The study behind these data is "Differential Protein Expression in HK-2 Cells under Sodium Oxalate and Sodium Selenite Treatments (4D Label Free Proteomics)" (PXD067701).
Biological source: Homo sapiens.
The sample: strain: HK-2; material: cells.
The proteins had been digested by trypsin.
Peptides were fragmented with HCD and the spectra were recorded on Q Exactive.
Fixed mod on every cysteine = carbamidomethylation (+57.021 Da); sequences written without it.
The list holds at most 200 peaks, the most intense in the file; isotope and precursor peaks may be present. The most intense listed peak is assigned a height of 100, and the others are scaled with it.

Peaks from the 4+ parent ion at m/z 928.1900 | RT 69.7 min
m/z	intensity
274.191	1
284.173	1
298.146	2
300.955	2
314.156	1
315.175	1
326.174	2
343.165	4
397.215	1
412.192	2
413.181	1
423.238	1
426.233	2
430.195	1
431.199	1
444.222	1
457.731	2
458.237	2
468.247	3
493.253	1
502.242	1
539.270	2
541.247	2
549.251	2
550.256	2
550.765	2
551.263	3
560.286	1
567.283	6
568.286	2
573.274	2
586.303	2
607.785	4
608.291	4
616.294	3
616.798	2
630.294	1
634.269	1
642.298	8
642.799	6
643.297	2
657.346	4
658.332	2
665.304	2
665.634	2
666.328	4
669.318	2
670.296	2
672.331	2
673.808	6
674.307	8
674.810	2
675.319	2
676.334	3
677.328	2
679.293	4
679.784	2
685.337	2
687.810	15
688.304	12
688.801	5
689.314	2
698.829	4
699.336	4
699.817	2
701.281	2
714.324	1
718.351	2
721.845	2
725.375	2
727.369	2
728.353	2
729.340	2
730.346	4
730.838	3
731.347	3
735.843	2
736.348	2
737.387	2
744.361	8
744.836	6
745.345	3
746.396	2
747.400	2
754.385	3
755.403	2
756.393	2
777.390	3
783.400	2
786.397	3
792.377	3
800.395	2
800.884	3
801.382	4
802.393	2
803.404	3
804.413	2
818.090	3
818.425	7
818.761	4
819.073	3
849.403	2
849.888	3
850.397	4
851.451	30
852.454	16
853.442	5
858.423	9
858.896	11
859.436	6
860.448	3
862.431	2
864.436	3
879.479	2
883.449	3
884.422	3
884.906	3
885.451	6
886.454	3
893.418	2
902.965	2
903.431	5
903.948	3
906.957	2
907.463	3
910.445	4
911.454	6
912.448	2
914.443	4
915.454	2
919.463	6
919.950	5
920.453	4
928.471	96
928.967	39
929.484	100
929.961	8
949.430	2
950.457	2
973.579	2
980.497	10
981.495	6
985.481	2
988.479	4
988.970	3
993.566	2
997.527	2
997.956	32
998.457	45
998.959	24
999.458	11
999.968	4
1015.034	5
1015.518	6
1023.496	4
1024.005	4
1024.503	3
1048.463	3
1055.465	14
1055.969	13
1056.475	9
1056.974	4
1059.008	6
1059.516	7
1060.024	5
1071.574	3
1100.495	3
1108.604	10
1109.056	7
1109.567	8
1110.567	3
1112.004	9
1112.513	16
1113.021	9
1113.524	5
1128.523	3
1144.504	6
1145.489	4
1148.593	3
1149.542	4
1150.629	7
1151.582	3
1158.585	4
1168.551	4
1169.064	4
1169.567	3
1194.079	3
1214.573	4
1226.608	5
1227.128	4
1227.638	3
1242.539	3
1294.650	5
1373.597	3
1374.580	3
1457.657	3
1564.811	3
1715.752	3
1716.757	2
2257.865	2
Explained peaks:
y(3)	423.24
y(4)	586.30
y(5)	657.35
y(6)	754.39
y(7)	851.45
y(8)	980.50
y(10)	1294.65
y(12) 2+	792.38
y(13) 2+	849.40
y(14) 2+	884.91
y(15) 2+	949.43
y(16) 2+	997.96
y(17) 2+	1055.47
y(18) 2+	1112.00
y(19) 2+	1168.55
y(26) 3+	1048.46
b(3)	343.17
b(4)	430.20
b(7)	777.39
b(8)	914.44
b(8) 2+	457.73
b(9)	985.48
b(9) 2+	493.25
b(10)	1100.50
b(10) 2+	550.77
b(11)	1214.57
b(11) 2+	607.79
b(12)	1374.58
b(12) 2+	687.81
b(14) 2+	800.88
b(15)	1715.75
b(20) 2+	1128.52
y(4)-H2O	568.29
b(5)-H2O	549.25
b(12)-NH3 2+	679.29
b(15)-NH3 2+	849.89
b(18)-NH3 2+	998.46
a(8)	886.45
internal-LDP	326.17
internal-WKE	444.22
internal-PPAYTF	677.33
b(8) 2+ iso1	458.24
b(10) 2+ iso1	551.26
b(11) 2+ iso1	608.29
b(14) 2+ iso1	801.38
b(15)-NH3 2+ iso1	850.40
y(7) iso1	852.45
b(8) iso1	915.45
y(8) iso1	981.50
b(18)-NH3 2+ iso1	998.96
b(18)-NH3 2+ iso2	999.46
b(18)-NH3 2+ iso3	999.97
y(17) 2+ iso1	1055.97
y(17) 2+ iso2	1056.48
y(17) 2+ iso3	1056.97
y(18) 2+ iso1	1112.51
y(18) 2+ iso2	1113.02
y(18) 2+ iso3	1113.52
b(15) iso1	1716.76
Matches: {"NDLSHPIHADNCLLDPEANECWKEPPAYTFR": 0.99}
Mods: only the fixed ones; Calculated monoisotopic mass: 3708.6726 Da; Precursor mass error: +15.7 ppm; Explained intensity: 36%; Cleavages seen: 24 of 30; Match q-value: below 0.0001; Protein: Prolyl 3-hydroxylase 2 (P3H2, Q8IVL5); Observed mass: 3708.731 Da